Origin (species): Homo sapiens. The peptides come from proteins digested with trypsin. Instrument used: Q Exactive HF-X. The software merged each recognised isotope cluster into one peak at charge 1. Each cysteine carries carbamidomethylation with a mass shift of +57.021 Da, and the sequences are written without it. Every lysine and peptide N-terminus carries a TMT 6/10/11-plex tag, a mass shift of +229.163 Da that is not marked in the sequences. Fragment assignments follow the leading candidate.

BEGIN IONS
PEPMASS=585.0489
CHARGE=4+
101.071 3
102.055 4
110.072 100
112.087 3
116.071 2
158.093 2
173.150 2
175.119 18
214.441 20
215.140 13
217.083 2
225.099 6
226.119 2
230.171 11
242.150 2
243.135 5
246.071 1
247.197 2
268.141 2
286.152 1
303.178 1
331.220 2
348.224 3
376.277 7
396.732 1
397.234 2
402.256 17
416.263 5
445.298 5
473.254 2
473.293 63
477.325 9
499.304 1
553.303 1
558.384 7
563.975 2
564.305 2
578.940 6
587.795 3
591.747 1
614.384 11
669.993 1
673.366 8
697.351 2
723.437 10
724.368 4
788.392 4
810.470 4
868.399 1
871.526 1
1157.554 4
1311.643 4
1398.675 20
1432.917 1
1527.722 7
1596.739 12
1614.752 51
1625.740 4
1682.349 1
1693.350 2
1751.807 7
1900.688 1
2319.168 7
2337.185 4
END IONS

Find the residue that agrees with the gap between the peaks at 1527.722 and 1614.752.
Difference 87.030, in line with serine (S) (residue mass 87.032).

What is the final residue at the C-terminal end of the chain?
Arginine (R)

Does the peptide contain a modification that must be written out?
Nope.

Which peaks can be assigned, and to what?
175.119  y1 +R
303.178  y2 +Q
416.263  y3 +I
673.366  y5 +QE
788.392  y6 +D
587.795  y9^2 +TER
1311.643  y10 +H
1398.675  y11 +S
1527.722  y12 +E
1614.752  y13 +S
1751.807  y14 +H
331.220  b1 +T
402.256  b2 +A
473.293  b3 +A
723.437  b5 +LH
810.470  b6 +S
697.351  b11^2
158.093  y1-17
286.152  y2-17
1157.554  y9-17
1596.739  y13-18
396.732  b6-18^2
445.298  a3
2337.185  prec
215.140  int(EI-28)
217.083  int(SE)
225.099  int(HS)
242.150  int(IQ)
243.135  int(EI)
101.071  Imm-Q
102.055  Imm-E
110.072  Imm-H
112.087  Imm-R-17
230.171  whole tag

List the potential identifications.
  TAALHSESHTERDQEIQR: 0.99